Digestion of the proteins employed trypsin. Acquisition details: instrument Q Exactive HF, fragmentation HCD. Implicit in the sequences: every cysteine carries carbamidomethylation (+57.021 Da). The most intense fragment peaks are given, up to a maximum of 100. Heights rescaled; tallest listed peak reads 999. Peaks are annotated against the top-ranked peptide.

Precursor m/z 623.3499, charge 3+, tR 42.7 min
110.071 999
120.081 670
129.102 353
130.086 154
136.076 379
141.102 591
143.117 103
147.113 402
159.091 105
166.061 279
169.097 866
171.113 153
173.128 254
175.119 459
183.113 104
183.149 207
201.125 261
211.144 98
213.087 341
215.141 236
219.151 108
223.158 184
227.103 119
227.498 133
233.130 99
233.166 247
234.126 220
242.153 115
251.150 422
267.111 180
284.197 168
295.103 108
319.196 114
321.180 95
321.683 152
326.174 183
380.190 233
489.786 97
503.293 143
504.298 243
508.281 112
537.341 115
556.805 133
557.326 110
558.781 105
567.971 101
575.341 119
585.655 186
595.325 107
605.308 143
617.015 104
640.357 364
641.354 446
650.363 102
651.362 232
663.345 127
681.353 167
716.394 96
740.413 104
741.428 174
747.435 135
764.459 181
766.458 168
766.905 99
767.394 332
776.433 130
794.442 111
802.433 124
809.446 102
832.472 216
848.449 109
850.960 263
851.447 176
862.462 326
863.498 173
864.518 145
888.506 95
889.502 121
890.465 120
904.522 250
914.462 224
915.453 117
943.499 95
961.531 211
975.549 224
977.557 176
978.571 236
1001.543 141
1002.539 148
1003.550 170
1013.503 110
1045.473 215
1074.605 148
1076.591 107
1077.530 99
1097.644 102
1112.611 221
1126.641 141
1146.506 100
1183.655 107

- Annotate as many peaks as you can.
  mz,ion
147.113,y(1) +K
575.341,y(5)
832.472,y(7) +EK
961.531,y(8) +E
1074.605,y(9) +L
809.446,y(14)^2
585.655,y(15)^3 +H
251.150,b(2) +IH
380.190,b(3) +E
681.353,b(6) +LTS
794.442,b(7) +L
129.102,y(1)-H2O
130.086,y(1)-NH3
557.326,y(5)-H2O
943.499,y(8)-H2O
663.345,b(6)-H2O
776.433,b(7)-H2O
889.502,b(8)-H2O
223.158,a(2)
110.071,imm. H

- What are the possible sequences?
  IHELTSLLEEKDSLIK, probability 0.99